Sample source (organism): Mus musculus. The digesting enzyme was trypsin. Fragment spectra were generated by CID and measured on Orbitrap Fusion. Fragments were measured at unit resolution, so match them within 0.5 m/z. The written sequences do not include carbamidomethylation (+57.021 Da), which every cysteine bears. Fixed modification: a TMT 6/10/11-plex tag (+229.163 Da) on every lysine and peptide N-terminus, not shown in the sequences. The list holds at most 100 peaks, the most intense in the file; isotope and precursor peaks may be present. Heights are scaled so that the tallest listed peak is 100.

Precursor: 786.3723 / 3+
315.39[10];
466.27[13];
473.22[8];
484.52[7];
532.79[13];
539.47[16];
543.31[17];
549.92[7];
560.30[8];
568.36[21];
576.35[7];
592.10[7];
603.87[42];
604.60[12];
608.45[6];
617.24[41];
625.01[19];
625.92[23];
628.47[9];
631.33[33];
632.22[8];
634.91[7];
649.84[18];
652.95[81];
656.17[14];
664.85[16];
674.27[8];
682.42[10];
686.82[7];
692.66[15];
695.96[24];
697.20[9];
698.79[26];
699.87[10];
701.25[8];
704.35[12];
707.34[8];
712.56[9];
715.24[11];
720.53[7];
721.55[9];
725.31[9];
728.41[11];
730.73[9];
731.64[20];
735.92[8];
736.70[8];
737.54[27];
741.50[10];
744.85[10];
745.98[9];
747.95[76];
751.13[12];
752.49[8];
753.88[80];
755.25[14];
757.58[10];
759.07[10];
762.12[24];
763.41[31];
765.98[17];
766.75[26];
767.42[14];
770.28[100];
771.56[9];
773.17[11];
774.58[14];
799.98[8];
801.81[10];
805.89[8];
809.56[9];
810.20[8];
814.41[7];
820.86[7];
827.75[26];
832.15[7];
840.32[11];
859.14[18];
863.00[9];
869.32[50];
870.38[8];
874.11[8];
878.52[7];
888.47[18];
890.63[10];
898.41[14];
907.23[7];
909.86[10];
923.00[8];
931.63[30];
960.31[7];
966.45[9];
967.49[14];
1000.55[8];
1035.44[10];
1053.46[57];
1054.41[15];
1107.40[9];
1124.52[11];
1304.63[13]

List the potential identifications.
ASTAAPVAS[Phospho]PAAPSPGSSGGGGFF (confident)

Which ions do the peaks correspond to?
560.30 b4 | 603.87 b12-H3PO4++ | 631.33 b5 | 632.22 b5 13C | 652.95 b12++ | 695.96 b14-H3PO4++ | 701.25 b13++ | 715.24 y8 | 728.41 b6 | 735.92 b14-H2O++ | 744.85 b14++ or b15-H3PO4++ | 753.88 precursor-H3PO4+++ | 773.17 b16-H3PO4++ | 869.32 y10 | 870.38 y10 13C | 888.47 b19-H3PO4++ | 898.41 b8 | 967.49 b9-H3PO4 | 1053.46 y12 | 1054.41 y12 13C | 1124.52 y13 | 1304.63 b12

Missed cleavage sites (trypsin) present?
None present.

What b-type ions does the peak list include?
b4, b5, b6, b8, b12 and b13.

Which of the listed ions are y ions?
y8, y10, y12 and y13.

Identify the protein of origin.
Synapsin-1 (Syn1, O88935), residues 54 to 77.